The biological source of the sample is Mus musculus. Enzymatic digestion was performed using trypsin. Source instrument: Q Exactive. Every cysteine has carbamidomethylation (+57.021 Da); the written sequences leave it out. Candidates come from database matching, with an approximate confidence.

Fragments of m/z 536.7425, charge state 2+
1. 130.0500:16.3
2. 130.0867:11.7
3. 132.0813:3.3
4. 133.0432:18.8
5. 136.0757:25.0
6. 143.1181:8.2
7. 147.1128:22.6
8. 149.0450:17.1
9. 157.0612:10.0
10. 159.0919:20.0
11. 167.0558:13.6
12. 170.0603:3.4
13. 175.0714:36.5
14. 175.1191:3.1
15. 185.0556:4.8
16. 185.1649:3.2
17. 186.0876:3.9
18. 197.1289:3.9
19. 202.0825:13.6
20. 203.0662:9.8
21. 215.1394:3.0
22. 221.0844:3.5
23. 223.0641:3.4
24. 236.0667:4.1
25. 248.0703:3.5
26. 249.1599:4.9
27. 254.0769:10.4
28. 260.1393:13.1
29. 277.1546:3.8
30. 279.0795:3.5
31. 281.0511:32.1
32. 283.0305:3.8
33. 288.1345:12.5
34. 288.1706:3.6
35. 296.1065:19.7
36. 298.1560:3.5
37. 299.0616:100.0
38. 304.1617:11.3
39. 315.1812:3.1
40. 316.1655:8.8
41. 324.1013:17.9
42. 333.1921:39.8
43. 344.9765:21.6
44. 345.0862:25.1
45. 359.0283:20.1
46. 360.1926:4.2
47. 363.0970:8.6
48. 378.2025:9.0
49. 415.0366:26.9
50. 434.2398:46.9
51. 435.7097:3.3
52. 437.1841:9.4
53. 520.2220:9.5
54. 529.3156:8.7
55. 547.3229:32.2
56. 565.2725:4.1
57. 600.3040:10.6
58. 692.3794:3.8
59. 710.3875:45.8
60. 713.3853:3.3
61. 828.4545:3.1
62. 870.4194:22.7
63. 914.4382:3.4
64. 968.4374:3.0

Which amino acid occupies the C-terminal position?
Lysine, K.

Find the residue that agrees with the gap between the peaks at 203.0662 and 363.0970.
The step is 160.0308; cysteine (C) with carbamidomethylation has residue mass 160.0306 and matches it.

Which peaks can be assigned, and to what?
147.1128	y1
333.1921	y2
434.2398	y3
547.3229	y4
710.3875	y5
870.4194	y6
435.7097	y6²⁺
203.0662	b2
363.0970	b3
130.0867	y1-NH3
315.1812	y2-H2O
316.1655	y2-NH3
529.3156	y4-H2O
692.3794	y5-H2O
185.0556	b2-H2O
345.0862	b3-H2O
175.0714	a2
197.1289	int. LT-H2O
215.1394	int. LT
248.0703	int. SC
249.1599	int. YL-CO
260.1393	int. TW-CO
277.1546	int. YL
288.1345	int. TW
296.1065	int. CY-CO
324.1013	int. CY
360.1926	int. YLT-H2O
378.2025	int. YLT
437.1841	int. CYL
133.0432	imm(C(cam))
136.0757	imm(Y)
159.0919	imm(W)

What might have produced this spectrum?
DSCYLTWK
Match confidence: 0.99

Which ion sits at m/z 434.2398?
m/z 434.2398, ion y3, the last 3 residues (TWK), charge 1+.

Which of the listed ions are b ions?
b2 and b3.

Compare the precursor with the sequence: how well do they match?
Calc. m/z 536.7420, error +0.9 ppm.

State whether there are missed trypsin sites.
No missed cleavages.